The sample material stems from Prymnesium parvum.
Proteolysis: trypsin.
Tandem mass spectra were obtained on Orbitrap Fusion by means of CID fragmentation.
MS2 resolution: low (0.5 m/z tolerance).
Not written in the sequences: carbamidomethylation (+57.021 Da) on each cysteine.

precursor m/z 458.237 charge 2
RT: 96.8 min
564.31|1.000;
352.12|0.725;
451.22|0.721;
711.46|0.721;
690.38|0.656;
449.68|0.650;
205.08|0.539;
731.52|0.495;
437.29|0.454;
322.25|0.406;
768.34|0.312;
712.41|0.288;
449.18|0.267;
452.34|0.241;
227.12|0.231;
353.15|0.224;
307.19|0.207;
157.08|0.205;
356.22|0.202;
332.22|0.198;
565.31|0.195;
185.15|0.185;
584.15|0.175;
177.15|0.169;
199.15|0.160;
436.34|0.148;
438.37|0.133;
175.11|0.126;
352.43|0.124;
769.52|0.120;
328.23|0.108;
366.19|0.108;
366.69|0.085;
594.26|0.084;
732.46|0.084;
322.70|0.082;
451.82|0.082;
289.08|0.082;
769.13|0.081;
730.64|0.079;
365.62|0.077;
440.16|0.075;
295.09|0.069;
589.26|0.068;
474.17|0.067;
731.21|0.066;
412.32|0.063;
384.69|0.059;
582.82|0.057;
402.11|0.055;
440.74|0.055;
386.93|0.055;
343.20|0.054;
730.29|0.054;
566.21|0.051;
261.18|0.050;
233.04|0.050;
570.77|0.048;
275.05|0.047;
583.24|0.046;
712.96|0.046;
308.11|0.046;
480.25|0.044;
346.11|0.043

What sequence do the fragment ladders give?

Neutral mass 914.459 Da (precursor m/z 458.237, 2+).

y ions, from the C-terminus, starting at water plus a proton (19.018):
y1 175.11: +156.09 = R
y2 322.25: +147.14 = F
y3 451.22: +128.97 = E
y4 564.31: +113.09 = L/I
y5 711.46: +147.15 = F
y6 768.34: +56.88 = G
Gap between the last y ion and the whole peptide (MH+): 147.13 = F

b ladder, starting at 1.007 for a proton, read from the N-terminus:
b2 205.08: +204.07 = possibly F + G, or G + M(+15.99)
b3 352.12: +147.04 = F
b5 594.26: +242.14 = possibly E + L/I, or K/Q + N
Going from the last b ion to the whole peptide (MH+ minus water): 303.20 = possibly F + R, or M(+15.99) + R

The spectrum is assigned to FGFIEFR, calculated mass 914.465 Da. Note that the steps do not separate L from I.

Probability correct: 0.99
Assignments:
y1-H2O 157.08
y1 175.11
a2 177.15
b2 205.08
y2 322.25
b3 352.12
y5++ 356.22
y6++ 384.69
parent-H2O++ 449.68
y3 451.22
y4 564.31
y4 M+1 565.31
b5 594.26
y5 711.46
y5 M+1 712.41
y6 768.34